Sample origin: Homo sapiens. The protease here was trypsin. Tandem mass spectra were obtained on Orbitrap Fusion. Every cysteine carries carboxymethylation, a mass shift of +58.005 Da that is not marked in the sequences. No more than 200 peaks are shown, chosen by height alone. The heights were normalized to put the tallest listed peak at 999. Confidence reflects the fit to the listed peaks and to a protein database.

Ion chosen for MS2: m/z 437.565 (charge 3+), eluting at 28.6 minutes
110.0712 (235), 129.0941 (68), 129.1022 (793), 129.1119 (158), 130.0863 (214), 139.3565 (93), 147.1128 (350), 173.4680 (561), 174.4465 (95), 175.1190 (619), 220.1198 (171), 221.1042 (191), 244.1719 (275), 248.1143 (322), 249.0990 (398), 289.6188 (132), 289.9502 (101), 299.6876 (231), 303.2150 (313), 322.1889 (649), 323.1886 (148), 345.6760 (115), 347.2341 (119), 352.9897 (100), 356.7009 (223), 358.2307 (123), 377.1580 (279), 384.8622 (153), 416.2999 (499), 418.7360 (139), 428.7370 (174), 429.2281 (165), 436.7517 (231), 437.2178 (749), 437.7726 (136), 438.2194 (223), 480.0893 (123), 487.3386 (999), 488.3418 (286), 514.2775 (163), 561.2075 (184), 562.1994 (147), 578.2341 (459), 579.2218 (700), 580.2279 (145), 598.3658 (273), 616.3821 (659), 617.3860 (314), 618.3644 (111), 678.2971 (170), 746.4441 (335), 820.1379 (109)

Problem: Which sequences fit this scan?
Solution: QHQSDVEALKR (prob. 99%)

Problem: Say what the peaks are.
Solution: 110.0712 is immonium H, 175.1190 is y1, 244.1719 is y4²⁺, 248.1143 is b2-H2O, 249.0990 is b2-NH3, 289.6188 is b5-H2O²⁺, 299.6876 is y5-H2O²⁺, 303.2150 is y2, 358.2307 is y6²⁺, 377.1580 is b3-NH3, 416.2999 is y3, 487.3386 is y4, 488.3418 is y4 M+1, 514.2775 is y9-H2O²⁺, 578.2341 is b5-H2O, 579.2218 is b5-NH3, 580.2279 is b5-NH3 M+1, 598.3658 is y5-H2O, 616.3821 is y5, 617.3860 is y5 M+1, 678.2971 is b6-NH3